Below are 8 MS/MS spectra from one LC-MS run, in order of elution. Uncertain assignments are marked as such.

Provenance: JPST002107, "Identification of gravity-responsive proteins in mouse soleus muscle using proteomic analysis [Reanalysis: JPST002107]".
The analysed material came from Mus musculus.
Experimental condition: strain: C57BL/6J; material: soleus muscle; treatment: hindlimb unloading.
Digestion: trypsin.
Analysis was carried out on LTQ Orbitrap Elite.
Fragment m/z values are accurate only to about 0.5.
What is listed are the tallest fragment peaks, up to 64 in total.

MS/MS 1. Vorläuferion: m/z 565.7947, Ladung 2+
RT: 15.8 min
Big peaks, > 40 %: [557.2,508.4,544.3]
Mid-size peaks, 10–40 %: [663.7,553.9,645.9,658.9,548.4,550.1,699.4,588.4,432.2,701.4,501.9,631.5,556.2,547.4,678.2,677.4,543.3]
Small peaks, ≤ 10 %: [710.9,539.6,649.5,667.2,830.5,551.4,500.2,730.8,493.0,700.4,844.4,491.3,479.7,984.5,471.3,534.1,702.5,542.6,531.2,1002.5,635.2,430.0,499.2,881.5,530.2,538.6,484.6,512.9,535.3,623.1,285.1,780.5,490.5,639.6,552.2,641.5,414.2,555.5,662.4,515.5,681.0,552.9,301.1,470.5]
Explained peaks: 432.2 -> y4, 1002.5 -> y10, 501.9 -> y10^2+, 285.1 -> b3 +QGV, 471.3 -> b5 +EG, 699.4 -> b7 +DI, 557.2 -> prec-H2O^2+
Possible identities: {"QGVEGDIN[Deamidated]GLK": 0.30, "QGVEGDINGLK picked at isotope +1": 0.05}
Either deamidation, or the instrument picked a heavier isotope.

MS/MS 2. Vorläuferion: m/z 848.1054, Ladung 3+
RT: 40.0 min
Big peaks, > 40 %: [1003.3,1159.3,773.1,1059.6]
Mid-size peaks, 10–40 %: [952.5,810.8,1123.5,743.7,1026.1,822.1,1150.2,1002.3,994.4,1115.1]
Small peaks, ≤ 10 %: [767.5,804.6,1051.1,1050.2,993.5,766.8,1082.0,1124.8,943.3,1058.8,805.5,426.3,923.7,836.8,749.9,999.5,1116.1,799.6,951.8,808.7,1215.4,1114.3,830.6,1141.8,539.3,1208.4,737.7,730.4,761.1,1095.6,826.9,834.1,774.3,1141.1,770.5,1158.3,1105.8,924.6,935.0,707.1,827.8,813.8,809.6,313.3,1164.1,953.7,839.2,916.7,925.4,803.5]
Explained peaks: 923.7 -> y16^2+, 1002.3 -> y18^2+ +TG, 1123.5 -> y20^2+ +QI, 773.1 -> y21^3+ +A, 810.8 -> y22^3+ +L, 426.3 -> b4, 539.3 -> b5 +I, 1026.1 -> b19-H2O^2+
Possible identities: {"ILAQITGTEHLTESEN[Deamidated]DNTKKAK": 0.45, "ILAQITGTEHLTESENDN[Deamidated]TKKAK": 0.30}
Same sequence; the site is what is uncertain.

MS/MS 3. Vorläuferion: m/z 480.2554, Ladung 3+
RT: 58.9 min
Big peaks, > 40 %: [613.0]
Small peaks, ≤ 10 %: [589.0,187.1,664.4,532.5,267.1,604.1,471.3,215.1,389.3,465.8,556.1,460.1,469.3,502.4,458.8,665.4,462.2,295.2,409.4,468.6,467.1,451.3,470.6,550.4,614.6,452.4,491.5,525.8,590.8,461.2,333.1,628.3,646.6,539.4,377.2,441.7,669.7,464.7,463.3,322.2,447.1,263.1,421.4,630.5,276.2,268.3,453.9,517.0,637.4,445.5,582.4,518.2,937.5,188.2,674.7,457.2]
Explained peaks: none made
Possible identities: unassigned

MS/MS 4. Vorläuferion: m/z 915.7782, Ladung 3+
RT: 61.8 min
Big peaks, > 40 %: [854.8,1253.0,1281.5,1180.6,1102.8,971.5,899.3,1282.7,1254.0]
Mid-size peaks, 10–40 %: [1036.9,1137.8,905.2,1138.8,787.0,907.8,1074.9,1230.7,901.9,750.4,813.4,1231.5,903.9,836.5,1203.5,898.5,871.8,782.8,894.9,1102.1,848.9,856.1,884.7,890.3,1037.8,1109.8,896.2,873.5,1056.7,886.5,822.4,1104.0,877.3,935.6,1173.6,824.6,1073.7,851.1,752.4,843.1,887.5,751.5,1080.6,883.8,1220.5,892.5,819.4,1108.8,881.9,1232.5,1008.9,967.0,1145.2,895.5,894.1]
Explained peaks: 813.4 -> y7, 1056.7 -> y9 +QD, 935.6 -> y15^2+, 1036.9 -> y17^2+ +MA, 1102.1 -> y18^2+ +M, 1137.8 -> y19^2+ +A, 1230.7 -> y21^2+ +DA, 1281.5 -> y22^2+ +T, 854.8 -> y22^3+, 752.4 -> b14^2+, 967.0 -> b17^2+ +E[Carbamidomethyl]QD
Possible identities: {"AITDAAMMAEELKKE[Carbamidomethyl]QDTSAHLER": 0.05, "AITDAAMMAEELK[Carbamidomethyl]KEQDTSAHLER": 0.05, "AITDAAMMAEELKK[Carbamidomethyl]EQDTSAHLER": 0.05, "AITDAAMMAE[Carbamidomethyl]ELKKEQDTSAHLER": 0.05}
Same sequence; the site is what is uncertain.

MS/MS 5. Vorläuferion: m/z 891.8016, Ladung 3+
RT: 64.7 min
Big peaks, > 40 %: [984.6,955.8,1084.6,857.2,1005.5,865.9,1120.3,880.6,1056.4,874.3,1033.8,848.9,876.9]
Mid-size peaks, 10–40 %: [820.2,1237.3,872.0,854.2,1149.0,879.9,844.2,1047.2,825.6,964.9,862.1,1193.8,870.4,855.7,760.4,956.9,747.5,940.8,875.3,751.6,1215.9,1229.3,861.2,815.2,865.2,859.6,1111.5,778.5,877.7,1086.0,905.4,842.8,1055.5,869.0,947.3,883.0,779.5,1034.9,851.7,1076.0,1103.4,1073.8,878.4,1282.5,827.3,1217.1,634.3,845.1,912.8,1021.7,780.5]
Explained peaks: 634.3 -> y5, 747.5 -> y6 +L, 751.6 -> y12^2+, 820.2 -> y13^2+ +H, 876.9 -> y14^2+ +L, 955.8 -> y16^2+ +SA, 1005.5 -> y17^2+ +V, 1086.0 -> b19^2+, 905.4 -> b9-NH3
Possible identities: {"[Carbamidomethyl]-GSSFQTVSALHRENLNKLMTNLR": 0.55}

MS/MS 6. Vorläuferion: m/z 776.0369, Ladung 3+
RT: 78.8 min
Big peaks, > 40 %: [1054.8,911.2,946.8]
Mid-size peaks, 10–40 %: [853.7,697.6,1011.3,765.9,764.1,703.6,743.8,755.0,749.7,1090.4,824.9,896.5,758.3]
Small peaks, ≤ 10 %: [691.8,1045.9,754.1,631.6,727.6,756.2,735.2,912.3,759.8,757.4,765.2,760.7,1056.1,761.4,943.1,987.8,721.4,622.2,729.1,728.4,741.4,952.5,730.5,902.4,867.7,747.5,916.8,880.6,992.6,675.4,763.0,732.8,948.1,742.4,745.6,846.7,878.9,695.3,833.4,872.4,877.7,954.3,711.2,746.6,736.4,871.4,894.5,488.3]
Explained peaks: 675.4 -> y5, 743.8 -> y12^2+, 824.9 -> y13^2+ +Y, 853.7 -> y14^2+ +G, 911.2 -> y15^2+ +N[Deamidated], 946.8 -> y16^2+ +A, 631.6 -> y16^3+, 1011.3 -> y17^2+ +E, 1054.8 -> y18^2+ +S, 703.6 -> y18^3+, 1090.4 -> y19^2+ +A, 691.8 -> b13^2+
Possible identities: {"FASEAN[Deamidated]GYQDNIARLEEEIR": 0.85, "FASEANGYQDN[Deamidated]IARLEEEIR": 0.10}
Same sequence; the site is what is uncertain.
Modifications: deamidation on N6 | Chemical formula: C99H152N28O37 | Mass error: +0.7 ppm | Bond coverage: 10 of 19 | Source protein: Desmin (Des, P31001)

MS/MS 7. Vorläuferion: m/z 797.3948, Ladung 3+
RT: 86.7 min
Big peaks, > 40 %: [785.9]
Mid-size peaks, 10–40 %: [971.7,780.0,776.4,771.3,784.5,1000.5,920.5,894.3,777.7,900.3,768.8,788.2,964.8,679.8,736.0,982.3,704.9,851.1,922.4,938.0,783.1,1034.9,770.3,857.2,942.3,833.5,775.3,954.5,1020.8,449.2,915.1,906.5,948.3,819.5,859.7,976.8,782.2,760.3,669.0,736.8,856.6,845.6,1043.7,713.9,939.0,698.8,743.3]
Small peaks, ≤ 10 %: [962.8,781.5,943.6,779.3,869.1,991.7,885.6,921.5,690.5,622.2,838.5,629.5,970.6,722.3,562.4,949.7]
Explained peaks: 449.2 -> y5, 562.4 -> y6 +L, 690.5 -> y7 +Q, 819.5 -> y8 +E, 920.5 -> y9 +T, 784.5 -> b6, 736.0 -> b12^2+, 785.9 -> b13^2+ +T, 851.1 -> b14^2+ +E, 915.1 -> b15^2+ +Q, 971.7 -> b16^2+ +L, 1043.7 -> b18^2+ +GS, 921.5 -> y9 iso1
Possible identities: {"[Carbamidomethyl]-ENKNLQEEISDLTEQLGSTGK": 0.10, "ENKNLQEE[Carbamidomethyl]ISDLTEQLGSTGK": 0.10, "ENKNLQEEISD[Carbamidomethyl]LTEQLGSTGK": 0.05}
Same sequence; the site is what is uncertain.

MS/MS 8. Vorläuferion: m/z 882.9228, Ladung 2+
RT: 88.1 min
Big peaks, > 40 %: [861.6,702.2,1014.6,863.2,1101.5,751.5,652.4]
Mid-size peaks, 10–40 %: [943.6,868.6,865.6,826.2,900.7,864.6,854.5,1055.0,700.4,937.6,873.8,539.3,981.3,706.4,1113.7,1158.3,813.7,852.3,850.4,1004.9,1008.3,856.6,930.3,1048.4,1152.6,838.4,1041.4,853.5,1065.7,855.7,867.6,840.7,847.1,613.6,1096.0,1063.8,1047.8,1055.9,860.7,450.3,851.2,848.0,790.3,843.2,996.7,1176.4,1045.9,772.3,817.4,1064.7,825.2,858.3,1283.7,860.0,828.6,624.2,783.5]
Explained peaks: 450.3 -> y3 +QFR, 613.6 -> y4 +Y, 700.4 -> y5 +S, 828.6 -> y6 +Q, 1014.6 -> y8 +EG, 1113.7 -> y9 +V, 1283.7 -> y11 +GL, 539.3 -> b5, 652.4 -> b6 +L, 751.5 -> b7 +V, 937.6 -> b9 +EG, 1065.7 -> b10 +Q, 1152.6 -> b11 +S, 867.6 -> y7-H2O
Possible identities: {"C[Carbamidomethyl]PIQ[Ammonia-loss]GLVEGQSYQFR": 0.60}